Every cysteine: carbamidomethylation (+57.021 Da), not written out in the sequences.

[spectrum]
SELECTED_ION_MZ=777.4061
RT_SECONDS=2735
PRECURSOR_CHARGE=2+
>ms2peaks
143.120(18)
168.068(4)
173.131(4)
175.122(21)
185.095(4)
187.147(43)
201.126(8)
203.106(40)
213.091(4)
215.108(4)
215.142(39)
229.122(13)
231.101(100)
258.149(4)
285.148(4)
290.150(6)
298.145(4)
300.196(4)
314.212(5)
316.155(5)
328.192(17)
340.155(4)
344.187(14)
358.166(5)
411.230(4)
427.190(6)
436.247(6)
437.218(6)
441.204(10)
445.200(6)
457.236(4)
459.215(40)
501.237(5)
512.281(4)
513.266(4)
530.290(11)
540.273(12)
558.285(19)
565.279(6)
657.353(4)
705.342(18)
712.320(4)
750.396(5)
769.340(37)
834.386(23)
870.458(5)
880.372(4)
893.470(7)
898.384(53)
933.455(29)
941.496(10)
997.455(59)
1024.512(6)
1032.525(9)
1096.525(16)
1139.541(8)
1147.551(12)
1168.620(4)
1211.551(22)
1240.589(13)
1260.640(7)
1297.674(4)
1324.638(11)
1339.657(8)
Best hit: TIVTDMDGTALTSTK
Est. probability: 90%
Close rivals: -
Monoisotopic mass: 1552.7654 Da
Precursor error: +20.7 ppm
Organism: Brochothrix thermosphacta
Precursor neutral mass: 1552.798 Da
Matched peaks: 436.247 is y4 | 893.470 is y9 | 1024.512 is y10 | 1139.541 is y11 | 1240.589 is y12 | 1339.657 is y13 | 215.142 is b2 | 314.212 is b3 | 530.290 is b5 | 512.281 is b5-H2O | 187.147 is a2
Likely also present: TELDVVEGM(ox)QFDR/2 at m/z 777.87, with 175.122 is y1 | 231.101 is b2 | 290.150 is y2 | 344.187 is b3 | 437.218 is y3 | 459.215 is b4 | 558.285 is b5 | 565.279 is y4 | 657.353 is b6 | 712.320 is y5 | 769.340 is y6 | 898.384 is y7 | 997.455 is y8 | 1096.525 is y9 | 1211.551 is y10 | 1324.638 is y11

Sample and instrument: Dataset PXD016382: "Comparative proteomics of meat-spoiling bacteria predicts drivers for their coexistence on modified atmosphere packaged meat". The sample: material: bacterial cells; medium: meat simulation medium; time: exponential growth phase. Peptides were produced with trypsin as the protease. For these measurements the instrument was Q Exactive HF-X and fragmentation was done by HCD.